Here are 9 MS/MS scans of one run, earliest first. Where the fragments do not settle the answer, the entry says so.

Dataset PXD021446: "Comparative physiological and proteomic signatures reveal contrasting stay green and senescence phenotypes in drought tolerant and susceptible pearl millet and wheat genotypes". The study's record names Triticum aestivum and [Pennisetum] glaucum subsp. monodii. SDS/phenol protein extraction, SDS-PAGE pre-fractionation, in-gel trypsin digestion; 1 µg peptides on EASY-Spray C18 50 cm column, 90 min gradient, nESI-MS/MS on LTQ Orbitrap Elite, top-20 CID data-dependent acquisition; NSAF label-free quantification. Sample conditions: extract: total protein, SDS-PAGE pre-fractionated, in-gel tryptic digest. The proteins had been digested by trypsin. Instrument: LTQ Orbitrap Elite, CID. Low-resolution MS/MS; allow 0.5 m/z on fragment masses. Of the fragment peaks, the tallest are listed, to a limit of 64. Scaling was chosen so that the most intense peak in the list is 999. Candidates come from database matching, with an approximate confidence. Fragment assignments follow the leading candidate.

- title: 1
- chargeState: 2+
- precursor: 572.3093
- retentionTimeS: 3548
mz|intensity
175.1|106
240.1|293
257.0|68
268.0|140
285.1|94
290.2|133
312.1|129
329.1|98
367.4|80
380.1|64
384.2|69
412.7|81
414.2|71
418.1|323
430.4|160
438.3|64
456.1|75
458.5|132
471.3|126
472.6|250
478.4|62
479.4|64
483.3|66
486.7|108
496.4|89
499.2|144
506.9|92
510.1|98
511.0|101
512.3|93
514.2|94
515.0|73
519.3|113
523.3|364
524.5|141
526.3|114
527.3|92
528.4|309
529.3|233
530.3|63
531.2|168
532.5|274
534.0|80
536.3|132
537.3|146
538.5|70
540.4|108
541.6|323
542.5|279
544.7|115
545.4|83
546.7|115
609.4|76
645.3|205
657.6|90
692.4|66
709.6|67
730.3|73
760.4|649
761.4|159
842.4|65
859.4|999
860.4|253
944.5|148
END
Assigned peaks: y1 +R (175.1) | y2 +D (290.2) | y3 +Q (418.1) | y4 +I (531.2) | y5 +N (645.3) | y6 +D (760.4) | y7 +V (859.4) | y7^2+ (430.4) | b2 +K[Carbamyl]I (285.1) | b3 +V (384.2) | b4 +D (499.2) | y7-17 (842.4) | a4 (471.3) | y6 isotope (761.4) | y7 isotope (860.4)
Putative IDs:
1. K[Carbamyl]IVDNIQDR	85%
2. [Carbamyl]-KIVDNIQDR	5%
Same sequence; the site is what is uncertain.
Mods: carbamylation on K1
Molecular formula: C47H82N16O17
Calculated monoisotopic mass: 1142.6044 Da
Mass error: -0.3 ppm
Explained intensity: 37%
Backbone bonds with an ion: 7 of 8

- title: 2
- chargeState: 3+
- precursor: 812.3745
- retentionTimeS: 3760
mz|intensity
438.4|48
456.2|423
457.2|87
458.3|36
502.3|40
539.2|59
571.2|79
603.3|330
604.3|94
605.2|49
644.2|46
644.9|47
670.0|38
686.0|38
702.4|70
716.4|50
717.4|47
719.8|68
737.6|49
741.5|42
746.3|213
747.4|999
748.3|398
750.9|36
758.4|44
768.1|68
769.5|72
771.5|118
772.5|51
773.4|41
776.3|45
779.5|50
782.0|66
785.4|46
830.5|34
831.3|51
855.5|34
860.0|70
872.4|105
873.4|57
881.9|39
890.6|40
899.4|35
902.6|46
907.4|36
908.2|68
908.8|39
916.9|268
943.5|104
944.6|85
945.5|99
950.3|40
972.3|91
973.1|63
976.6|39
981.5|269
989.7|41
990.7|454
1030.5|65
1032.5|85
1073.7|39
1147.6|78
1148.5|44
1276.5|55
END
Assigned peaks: y5 (603.3) | y6 +I (716.4) | y7 +N (830.5) | y8 +D (945.5) | y9 +S (1032.5) | y10 +D (1147.6) | y11 +E (1276.5) | y13^2+ +SQ (746.3) | y14^2+ +A (782.0) | b7 (771.5) | b8 +T (872.4) | b9 +A (943.5) | b10 +S (1030.5) | b16^2+ (860.0) | b17^2+ +I (916.9) | y4 or b4 (456.2) | y5 isotope (604.3) | b7 isotope (772.5) | b8 isotope (873.4) | y10 isotope (1148.5)
Putative IDs:
1. LGREDSLTASQEDSDNIM[Oxidation]PSPR picked at isotope +1	75%
2. LGREDSLTASQ[Deamidated]EDSDNIM[Oxidation]PSPR	10%
The extra dalton could be deamidation or an isotope peak.

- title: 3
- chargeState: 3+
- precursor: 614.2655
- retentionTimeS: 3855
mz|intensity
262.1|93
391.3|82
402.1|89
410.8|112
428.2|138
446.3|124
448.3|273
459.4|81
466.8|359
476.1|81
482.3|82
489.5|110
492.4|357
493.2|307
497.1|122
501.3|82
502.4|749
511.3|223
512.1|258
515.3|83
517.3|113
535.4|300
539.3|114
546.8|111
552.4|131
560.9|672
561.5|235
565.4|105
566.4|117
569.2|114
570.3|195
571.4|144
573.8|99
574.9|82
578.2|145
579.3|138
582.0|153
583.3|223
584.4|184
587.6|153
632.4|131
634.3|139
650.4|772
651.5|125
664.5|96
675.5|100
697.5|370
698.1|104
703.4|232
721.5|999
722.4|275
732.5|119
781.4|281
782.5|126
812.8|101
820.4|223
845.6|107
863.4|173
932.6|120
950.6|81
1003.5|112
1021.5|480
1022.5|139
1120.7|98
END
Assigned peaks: y2 +SR (262.1) | y3 +E (391.3) | y4 +G (448.3) | y5 +S (535.4) | y6 +D (650.4) | y7 +A (721.5) | y8 +V (820.4) | y8^2+ (410.8) | y9^2+ +A (446.3) | b7 (732.5) | b8 +M (863.4) | b10 +SA (1021.5) | b10^2+ (511.3) | b11 +V (1120.7) | b11^2+ (560.9) | b14^2+ +ADS (697.5) | y5-18 (517.3) | y7-18 (703.4) | b9-18^2+ (466.8) | b10-18^2+ (502.4) | b16-18^2+ (781.4) | y6 isotope (651.5) | y7 isotope (722.4) | b10 isotope (1022.5)
Putative IDs:
1. MGEK[Carbamyl]GEGMSAVADSGESR	75%
2. [Carbamyl]-MGEKGEGMSAVADSGESR	15%
Same sequence; the site is what is uncertain.
Protein match: Uncharacterized protein (CFC21_095319, A0A9R1LQ49)
Residues: 567-584

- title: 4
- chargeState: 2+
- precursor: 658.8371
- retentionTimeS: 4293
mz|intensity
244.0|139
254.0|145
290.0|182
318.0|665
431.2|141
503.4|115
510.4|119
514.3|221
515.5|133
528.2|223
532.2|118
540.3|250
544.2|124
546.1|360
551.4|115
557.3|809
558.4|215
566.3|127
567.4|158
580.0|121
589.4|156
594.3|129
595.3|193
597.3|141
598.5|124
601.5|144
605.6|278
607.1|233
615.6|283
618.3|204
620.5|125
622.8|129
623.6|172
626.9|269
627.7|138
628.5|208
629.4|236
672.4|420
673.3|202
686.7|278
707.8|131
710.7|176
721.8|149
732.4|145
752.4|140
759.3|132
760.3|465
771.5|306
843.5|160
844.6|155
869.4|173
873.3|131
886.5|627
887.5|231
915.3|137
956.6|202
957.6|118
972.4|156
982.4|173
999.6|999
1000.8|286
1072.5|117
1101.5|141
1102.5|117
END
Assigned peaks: y5 (557.3) | y6 +D (672.4) | y7 +V (771.5) | y8 +D (886.5) | y9 +I (999.6) | b3 +M[Oxidation]GI (318.0) | b4 +I (431.2) | b5 +D (546.1) | b7 +VD (760.3) | y5-17 (540.3) | b5-18 (528.2) | a3 (290.0) | y5 isotope (558.4) | y6 isotope (673.3) | y8 isotope (887.5)
Putative IDs:
1. M[Oxidation]GIIDVDPK[Carbamyl]GGR	85%
Mods: oxidation on M1 and carbamylation on K9
Molecular formula: C54H93N17O19S
Calculated monoisotopic mass: 1315.6554 Da
Mass error: +3.2 ppm
Explained intensity: 43%
Backbone bonds with an ion: 5 of 11
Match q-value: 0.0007
Protein match: 40S ribosomal protein S19 (LOC123103374, A0A3B6KHQ4)
Residues: 133-144

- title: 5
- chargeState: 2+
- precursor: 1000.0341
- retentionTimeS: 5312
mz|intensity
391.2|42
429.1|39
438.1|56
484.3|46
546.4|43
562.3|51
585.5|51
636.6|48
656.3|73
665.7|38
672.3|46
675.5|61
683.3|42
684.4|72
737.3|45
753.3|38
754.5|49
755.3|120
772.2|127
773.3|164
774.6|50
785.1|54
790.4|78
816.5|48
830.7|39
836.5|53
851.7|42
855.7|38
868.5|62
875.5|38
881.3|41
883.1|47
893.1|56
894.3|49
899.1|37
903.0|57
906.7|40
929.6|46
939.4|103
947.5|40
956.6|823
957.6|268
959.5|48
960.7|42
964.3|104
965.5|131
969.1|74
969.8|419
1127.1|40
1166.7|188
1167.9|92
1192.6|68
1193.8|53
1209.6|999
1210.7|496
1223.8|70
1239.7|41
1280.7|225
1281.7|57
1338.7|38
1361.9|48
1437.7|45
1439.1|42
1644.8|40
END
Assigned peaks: y3 +ESR (391.2) | y4 +K[Carbamyl] (562.3) | y5 +I (675.5) | y10 (1209.6) | y11 +A (1280.7) | b8 (790.4) | b14 (1437.7) | y10-17 (1192.6) | b4-18 (429.1) | b8-18 (772.2) | b8-17 (773.3) | y10-17 isotope (1193.8) | y10 isotope (1210.7) | y11 isotope (1281.7)
Putative IDs:
1. VAFENGTAPIPNLIK[Carbamyl]ESR	40%

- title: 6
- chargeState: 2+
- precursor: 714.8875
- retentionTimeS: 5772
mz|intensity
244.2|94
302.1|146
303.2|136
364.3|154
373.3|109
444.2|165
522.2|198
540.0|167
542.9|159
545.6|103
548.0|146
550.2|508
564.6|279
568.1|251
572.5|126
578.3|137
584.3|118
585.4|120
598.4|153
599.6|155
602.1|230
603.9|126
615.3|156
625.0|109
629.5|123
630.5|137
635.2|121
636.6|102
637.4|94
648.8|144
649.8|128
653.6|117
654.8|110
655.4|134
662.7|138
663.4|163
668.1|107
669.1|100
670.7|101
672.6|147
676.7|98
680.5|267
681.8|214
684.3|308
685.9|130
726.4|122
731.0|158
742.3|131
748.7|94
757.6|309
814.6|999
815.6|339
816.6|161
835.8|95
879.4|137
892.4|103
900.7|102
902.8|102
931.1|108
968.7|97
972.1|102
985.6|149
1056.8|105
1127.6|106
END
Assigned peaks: y7 (757.6) | y8 +G (814.6) | y9 +K[Carbamyl] (985.6) | y10 +A (1056.8) | y11 +A (1127.6) | y11^2+ (564.6) | b2 +DW (302.1) | b3 +A (373.3) | b4 +A (444.2) | b5 +K[Carbamyl] (615.3) | b5-17 (598.4) | b6-17 (655.4) | y8 isotope (815.6)
Putative IDs:
1. DWAAK[Carbamyl]GPMLLGVK	90%
Mods: carbamylation on K5
Molecular formula: C65H105N17O17S
Calculated monoisotopic mass: 1427.7595 Da
Mass error: +0.7 ppm
Explained intensity: 30%
Backbone bonds with an ion: 5 of 12
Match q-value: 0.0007

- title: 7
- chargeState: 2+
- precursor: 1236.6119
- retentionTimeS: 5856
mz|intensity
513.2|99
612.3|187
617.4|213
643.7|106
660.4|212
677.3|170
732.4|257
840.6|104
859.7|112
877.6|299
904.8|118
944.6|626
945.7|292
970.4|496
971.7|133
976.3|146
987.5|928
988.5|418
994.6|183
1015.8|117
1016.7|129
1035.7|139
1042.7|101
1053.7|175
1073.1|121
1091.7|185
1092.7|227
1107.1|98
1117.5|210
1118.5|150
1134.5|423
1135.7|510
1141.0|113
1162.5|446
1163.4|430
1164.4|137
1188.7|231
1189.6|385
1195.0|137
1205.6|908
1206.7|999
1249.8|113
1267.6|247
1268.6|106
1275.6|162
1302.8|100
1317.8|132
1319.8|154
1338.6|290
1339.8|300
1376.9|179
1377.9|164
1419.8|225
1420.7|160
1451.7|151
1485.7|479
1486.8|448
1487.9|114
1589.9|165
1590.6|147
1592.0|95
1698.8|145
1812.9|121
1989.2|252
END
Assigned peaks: y5 (660.4) | y8 +PDD (987.5) | y9 +F (1134.5) | y10 +A (1205.6) | y12 +TI (1419.8) | b8 (840.6) | b10 +NV (1053.7) | b12 +TI (1267.6) | b13 +A (1338.6) | b14 +F (1485.7) | b17 +PDD (1812.9) | y8-17 (970.4) | y9-17 (1117.5) | b10-18 (1035.7) | b12-18 (1249.8) | y8 isotope (988.5) | y9-17 isotope (1118.5) | b12 isotope (1268.6) | b13 isotope (1339.8) | y12 isotope (1420.7) | b14 isotope (1486.8)
Putative IDs:
1. LSQLPDADNVTIAFPDDGAWK[Carbamyl]R	35%

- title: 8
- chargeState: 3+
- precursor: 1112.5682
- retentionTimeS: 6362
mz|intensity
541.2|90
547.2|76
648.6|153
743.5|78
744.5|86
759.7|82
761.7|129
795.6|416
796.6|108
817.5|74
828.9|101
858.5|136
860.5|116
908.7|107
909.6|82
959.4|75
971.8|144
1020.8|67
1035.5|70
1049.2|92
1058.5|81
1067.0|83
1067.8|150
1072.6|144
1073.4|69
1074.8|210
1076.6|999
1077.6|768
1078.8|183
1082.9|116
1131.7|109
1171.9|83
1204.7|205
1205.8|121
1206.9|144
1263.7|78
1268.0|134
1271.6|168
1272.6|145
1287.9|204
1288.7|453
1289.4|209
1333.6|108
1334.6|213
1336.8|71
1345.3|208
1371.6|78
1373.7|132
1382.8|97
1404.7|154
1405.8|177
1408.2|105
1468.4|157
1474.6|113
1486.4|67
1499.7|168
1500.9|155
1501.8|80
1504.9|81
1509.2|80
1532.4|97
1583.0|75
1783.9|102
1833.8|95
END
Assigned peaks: y5 (547.2) | y7 +FT (795.6) | y8 +I (908.7) | y10 +PA (1076.6) | y11 +Q (1204.7) | y12 +E (1333.6) | y13 +A (1404.7) | y20^2+ (1082.9) | y21^2+ +P (1131.7) | b7 (858.5) | b8 +T (959.4) | b12 (1373.7) | b15^2+ +TNM (860.5) | b19^2+ (1067.0) | b23^2+ (1271.6) | b6-18 (743.5) | y6 or b5 (648.6) | y7 isotope (796.6) | y10 isotope (1077.6) | y11 isotope (1205.8)
Putative IDs:
1. [Carbamyl]-ELFKSLPTDPTTTNMLVAEQPAIFTGSEVR	65%
2. ELFK[Carbamyl]SLPTDPTTTNMLVAEQPAIFTGSEVR	15%
Same sequence; the site is what is uncertain.

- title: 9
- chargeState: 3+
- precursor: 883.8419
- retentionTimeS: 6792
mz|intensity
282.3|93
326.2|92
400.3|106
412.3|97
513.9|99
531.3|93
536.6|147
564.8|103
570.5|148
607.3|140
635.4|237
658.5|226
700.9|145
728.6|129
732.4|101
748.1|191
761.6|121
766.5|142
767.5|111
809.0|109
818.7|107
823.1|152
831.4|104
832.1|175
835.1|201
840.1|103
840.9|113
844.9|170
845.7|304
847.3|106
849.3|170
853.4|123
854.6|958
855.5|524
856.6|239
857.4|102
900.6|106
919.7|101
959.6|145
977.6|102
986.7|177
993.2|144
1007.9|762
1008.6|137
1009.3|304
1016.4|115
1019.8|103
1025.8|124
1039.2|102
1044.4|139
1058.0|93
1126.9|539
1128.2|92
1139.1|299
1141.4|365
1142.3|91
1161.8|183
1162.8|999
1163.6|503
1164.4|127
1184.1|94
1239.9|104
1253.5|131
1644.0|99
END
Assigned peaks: y6 (658.5) | y8 +PV (854.6) | y9 +K[Carbamyl] (1025.8) | y10 +L (1139.1) | y17^2+ (959.6) | y18^2+ +P (1007.9) | y19^2+ +V (1058.0) | y21^2+ +PI (1162.8) | b3 +IIV (326.2) | b5 +PI (536.6) | b7 +VP (732.4) | b19-18^2+ (1016.4) | a8 (761.6) | b12^2+ or b6 (635.4) | y8 isotope (855.5)
Putative IDs:
1. IIVPIVPGDYSDLELK[Carbamyl]PVGLLEVK	35%